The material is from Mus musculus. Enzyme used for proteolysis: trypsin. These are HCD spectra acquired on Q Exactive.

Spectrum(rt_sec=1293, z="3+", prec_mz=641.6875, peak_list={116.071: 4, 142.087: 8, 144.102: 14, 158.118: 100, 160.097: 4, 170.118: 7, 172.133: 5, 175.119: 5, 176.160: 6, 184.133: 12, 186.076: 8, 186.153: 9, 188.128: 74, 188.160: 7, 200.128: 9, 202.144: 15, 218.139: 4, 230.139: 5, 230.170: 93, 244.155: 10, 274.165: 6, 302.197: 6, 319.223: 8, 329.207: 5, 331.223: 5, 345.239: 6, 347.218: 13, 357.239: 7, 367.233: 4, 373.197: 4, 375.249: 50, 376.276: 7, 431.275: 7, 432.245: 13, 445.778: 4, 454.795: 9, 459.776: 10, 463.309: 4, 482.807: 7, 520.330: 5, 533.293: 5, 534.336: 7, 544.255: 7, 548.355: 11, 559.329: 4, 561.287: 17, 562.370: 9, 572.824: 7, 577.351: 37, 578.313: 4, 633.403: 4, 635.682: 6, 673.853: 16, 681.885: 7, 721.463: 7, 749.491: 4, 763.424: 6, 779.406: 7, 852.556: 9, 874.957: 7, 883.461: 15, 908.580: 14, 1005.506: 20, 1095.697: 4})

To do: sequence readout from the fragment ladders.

Precursor: m/z 641.6875; charge: 3+; neutral mass: 1922.041 Da.

The y series is read from the C-terminus and starts from water plus a proton (19.018):
y1 376.276: +357.258 = K(+229.16)
y2 463.309: +87.033 = S
y3 520.330: +57.021 = G
y4 577.351: +57.021 = G
y6 779.406: +202.055 = a gap (could be D + S, in either order)
y8 1005.506: +226.100 = a gap (could be E + P, in either order)
Final y -> MH+: 917.54 = a gap of unknown composition

Series: b; read from: N-terminus; start: a proton (1.007):
b? 432.245: +431.238 = a gap (could be A + M, or D + S, after taking off the terminal +229.16, in either order)
b? 561.287: +129.042 = E

b 561.287 plus y 1005.506 differs from the neutral mass plus two protons by 357.26 = K(+229.16)

Putting the steps together: [431.238 Da]EK[TMT6plex][226.100 Da][202.055 Da]GGSK[TMT6plex]. This is not a full sequence.

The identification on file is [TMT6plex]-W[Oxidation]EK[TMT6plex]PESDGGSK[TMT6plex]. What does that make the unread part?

The gap of 431.238 is [TMT6plex]-W[Oxidation], calculated 431.237.
The gap of 226.100 is PE, calculated 226.095.
The gap of 202.055 is SD, calculated 202.059.
Total: 1922.035 Da calculated, 1922.041 Da from the precursor.

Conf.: 0.90
Interpreted peaks: 230.170 -> tag ion | 577.351 -> y4 | 1005.506 -> y8 | 561.287 -> b2 | 673.853 -> b7++ | 432.245 -> b1 | 459.776 -> b3++ | 681.885 -> y9++ | 779.406 -> y6 | 572.824 -> b5++ | 376.276 -> y1 | 635.682 -> p-H2O+++ | 533.293 -> a2 | 520.330 -> y3 | 463.309 -> y2